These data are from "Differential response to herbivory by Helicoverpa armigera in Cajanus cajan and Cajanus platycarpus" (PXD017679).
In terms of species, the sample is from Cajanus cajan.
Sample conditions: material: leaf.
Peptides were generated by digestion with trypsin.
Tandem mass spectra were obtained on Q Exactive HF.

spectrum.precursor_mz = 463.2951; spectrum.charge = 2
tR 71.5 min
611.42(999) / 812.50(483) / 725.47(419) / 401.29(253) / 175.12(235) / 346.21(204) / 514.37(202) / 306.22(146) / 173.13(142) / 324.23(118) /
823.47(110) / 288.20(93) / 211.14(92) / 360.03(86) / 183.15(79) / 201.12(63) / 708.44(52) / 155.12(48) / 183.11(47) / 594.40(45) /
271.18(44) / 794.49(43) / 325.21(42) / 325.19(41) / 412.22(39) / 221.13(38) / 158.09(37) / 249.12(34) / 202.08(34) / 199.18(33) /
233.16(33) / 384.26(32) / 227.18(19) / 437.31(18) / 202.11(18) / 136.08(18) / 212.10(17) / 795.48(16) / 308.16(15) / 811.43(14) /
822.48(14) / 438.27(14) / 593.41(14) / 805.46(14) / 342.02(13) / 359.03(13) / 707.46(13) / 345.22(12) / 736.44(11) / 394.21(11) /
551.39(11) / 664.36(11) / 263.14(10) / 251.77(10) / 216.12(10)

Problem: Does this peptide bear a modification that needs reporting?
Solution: No, none to report.

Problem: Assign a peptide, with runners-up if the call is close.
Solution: LSNPLLLR
ID confidence: almost certain
Other possibilities: n/a

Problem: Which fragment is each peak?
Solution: y5 at 611.42; y7 at 812.50; y6 at 725.47; y3 at 401.29; y1 at 175.12; y4 at 514.37; y5 2+ at 306.22; a2 at 173.13; int. PLL at 324.23; y2 at 288.20; int. PL at 211.14; int. PL-CO at 183.15; b2 at 201.12; y6-NH3 at 708.44; b2-H2O at 183.11; y5-NH3 at 594.40; y2-NH3 at 271.18; y7-H2O at 794.49; int. NPL at 325.19; b4 at 412.22; y1-NH3 at 158.09; int. SN at 202.08; int. LL-CO at 199.18; y3-NH3 at 384.26; int. LL at 227.18; int. PLLL at 437.31; int. NP at 212.10; y7-NH3 at 795.48; int. NPLL at 438.27; b4-H2O at 394.21

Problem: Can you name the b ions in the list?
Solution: b2 and b4.

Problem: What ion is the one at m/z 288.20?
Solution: For m/z 288.20, the assignment is y2: the last 2 residues (LR), charge 1+.

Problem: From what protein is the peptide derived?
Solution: Protein fluG (KK1_006408, A0A151U3F1), residues 237 to 244 (shared; other genes: 2).